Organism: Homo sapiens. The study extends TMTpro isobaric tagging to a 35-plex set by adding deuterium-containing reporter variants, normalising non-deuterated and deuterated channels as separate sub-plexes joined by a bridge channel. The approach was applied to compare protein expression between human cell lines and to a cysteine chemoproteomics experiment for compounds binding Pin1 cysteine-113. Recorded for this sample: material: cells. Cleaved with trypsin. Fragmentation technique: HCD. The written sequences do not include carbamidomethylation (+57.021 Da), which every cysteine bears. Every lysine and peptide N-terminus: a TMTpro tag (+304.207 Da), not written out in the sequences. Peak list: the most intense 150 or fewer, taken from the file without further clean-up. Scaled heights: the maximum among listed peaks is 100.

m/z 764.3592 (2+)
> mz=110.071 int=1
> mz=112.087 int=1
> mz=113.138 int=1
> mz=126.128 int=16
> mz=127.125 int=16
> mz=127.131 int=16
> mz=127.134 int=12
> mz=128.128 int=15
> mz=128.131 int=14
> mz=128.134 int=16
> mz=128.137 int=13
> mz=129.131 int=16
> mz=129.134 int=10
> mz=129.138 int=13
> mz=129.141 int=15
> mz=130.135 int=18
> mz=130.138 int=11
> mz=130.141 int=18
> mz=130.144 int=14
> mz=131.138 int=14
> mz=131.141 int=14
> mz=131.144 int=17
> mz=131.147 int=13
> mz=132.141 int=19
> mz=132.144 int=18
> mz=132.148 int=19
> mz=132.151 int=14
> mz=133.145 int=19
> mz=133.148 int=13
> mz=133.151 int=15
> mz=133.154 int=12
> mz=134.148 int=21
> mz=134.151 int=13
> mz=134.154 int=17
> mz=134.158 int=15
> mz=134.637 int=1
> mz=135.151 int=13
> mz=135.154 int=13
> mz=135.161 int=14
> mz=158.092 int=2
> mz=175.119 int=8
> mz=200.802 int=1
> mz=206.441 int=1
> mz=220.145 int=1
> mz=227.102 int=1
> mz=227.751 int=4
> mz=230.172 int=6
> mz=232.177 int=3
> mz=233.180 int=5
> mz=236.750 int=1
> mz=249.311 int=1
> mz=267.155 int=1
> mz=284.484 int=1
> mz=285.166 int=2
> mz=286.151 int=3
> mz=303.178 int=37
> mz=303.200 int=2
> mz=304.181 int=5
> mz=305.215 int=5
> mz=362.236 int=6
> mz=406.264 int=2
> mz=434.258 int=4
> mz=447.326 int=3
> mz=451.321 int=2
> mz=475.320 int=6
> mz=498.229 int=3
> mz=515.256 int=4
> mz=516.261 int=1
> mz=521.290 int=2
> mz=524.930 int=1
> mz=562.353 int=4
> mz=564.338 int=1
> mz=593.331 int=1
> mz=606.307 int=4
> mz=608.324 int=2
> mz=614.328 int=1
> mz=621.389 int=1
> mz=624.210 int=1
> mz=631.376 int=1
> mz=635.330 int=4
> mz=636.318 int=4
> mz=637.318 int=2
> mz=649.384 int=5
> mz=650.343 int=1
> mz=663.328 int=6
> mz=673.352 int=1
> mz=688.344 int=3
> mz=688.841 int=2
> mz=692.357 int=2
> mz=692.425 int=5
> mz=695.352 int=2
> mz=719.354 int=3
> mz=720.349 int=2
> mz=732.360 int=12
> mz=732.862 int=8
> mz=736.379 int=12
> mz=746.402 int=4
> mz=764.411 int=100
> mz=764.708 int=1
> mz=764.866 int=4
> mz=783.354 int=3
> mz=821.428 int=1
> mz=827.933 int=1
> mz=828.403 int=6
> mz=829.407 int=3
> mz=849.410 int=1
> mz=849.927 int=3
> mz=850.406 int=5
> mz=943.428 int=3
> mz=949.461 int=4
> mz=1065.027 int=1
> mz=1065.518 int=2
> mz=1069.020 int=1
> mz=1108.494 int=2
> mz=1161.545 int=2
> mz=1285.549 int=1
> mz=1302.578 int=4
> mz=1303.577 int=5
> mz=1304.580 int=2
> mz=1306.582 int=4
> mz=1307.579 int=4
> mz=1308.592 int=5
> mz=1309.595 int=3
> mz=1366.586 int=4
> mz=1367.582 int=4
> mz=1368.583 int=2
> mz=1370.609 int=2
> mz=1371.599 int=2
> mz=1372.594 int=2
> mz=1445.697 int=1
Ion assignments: 175.12 y(1), 303.18 y(2), 515.26 y(4), 614.33 y(5), 406.26 b(1), 521.29 b(2), 636.32 b(3), 783.35 b(4), 158.09 y(1)-17, 285.17 y(2)-18, 286.15 y(2)-17, 498.23 y(4)-17, 828.40 y(7)-64, 943.43 y(8)-64, 719.35 b(4)-64, 949.46 b(6)-64, 1161.55 b(8)-64, 608.32 a(3), 732.36 parent-64(2+), 112.09 Imm-R-17, 305.22 intact tag, 126.13 reporter ion, 127.13 reporter ion, 127.13 reporter ion, 127.13 reporter ion, 128.13 reporter ion, 128.13 reporter ion, 128.13 reporter ion, 128.14 reporter ion, 129.13 reporter ion, 129.13 reporter ion, 129.14 reporter ion, 129.14 reporter ion, 130.14 reporter ion, 130.14 reporter ion, 130.14 reporter ion, 130.14 reporter ion, 131.14 reporter ion, 131.14 reporter ion, 131.14 reporter ion, 131.15 reporter ion, 132.14 reporter ion, 132.14 reporter ion, 132.15 reporter ion, 132.15 reporter ion, 133.15 reporter ion, 133.15 reporter ion, 133.15 reporter ion, 133.15 reporter ion, 134.15 reporter ion, 134.15 reporter ion, 134.15 reporter ion, 134.16 reporter ion, 135.15 reporter ion, 135.15 reporter ion, 135.16 reporter ion, 304.18 y(2)+i, 516.26 y(4)+i, 637.32 b(3)+i, 732.86 parent-64(2+)+i, 829.41 y(7)-64+i
Possible sequences:
#1 TDDM(+15.99)MVPDQR - 95%
Mods: oxidation on M4; Monoisotopic mass: 1526.7030 Da; Mass error: +0.6 ppm; Neutral mass: 1526.704 Da